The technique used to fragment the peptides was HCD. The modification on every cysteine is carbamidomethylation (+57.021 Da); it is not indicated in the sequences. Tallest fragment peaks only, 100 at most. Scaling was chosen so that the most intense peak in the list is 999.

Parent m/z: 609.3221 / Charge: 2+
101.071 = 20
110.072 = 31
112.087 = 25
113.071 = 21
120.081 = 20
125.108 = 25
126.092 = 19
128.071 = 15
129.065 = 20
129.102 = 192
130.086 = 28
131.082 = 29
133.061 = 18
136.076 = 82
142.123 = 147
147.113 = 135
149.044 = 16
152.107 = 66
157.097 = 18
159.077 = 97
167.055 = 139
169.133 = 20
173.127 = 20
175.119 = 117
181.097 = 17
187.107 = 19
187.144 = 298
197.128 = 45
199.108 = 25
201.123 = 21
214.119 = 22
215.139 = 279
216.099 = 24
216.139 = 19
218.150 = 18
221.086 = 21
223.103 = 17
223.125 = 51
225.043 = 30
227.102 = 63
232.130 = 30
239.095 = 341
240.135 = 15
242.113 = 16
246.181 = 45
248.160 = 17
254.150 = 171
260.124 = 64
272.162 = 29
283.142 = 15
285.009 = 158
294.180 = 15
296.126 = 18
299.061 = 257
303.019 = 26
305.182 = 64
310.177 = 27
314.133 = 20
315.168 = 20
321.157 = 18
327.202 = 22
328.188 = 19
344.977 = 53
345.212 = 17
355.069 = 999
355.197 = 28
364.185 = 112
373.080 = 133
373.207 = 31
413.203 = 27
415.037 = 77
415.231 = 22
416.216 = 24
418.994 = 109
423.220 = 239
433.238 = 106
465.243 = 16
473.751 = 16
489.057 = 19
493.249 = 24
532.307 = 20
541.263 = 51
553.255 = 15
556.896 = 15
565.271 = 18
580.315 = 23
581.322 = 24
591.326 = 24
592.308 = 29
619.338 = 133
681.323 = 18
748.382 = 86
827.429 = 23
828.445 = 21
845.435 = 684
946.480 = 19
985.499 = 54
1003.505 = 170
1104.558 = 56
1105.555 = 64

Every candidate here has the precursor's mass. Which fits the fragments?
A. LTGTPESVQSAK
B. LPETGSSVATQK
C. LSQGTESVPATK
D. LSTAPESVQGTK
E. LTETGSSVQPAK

Choice A, LTGTPESVQSAK.

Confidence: almost certain, 99%
Labelled peaks:
- 101.071: imm(Q)
- 129.102: y1-H2O
- 130.086: y1-NH3
- 147.113: y1
- 187.144: a2
- 197.128: b2-H2O
- 201.123: y2-NH3
- 215.139: b2
- 218.150: y2
- 242.113: internal TGT-H2O
- 254.150: b3-H2O
- 260.124: internal TGT
- 272.162: b3
- 296.126: internal PES-H2O
- 305.182: y3
- 310.177: y6++
- 314.133: internal PES
- 315.168: internal SVQ
- 345.212: a4
- 355.197: b4-H2O
- 373.207: b4
- 413.203: internal PESV
- 415.231: y4-H2O
- 416.216: y4-NH3
- 423.220: y8++
- 433.238: y4
- 473.751: y9++
- 493.249: y10-H2O++
- 532.307: y5
- 541.263: internal PESVQ
- 619.338: y6
- 748.382: y7
- 827.429: y8-H2O
- 845.435: y8
- 946.480: y9
- 985.499: y10-H2O
- 1003.505: y10
- 1104.558: y11
- 1105.555: y11 iso1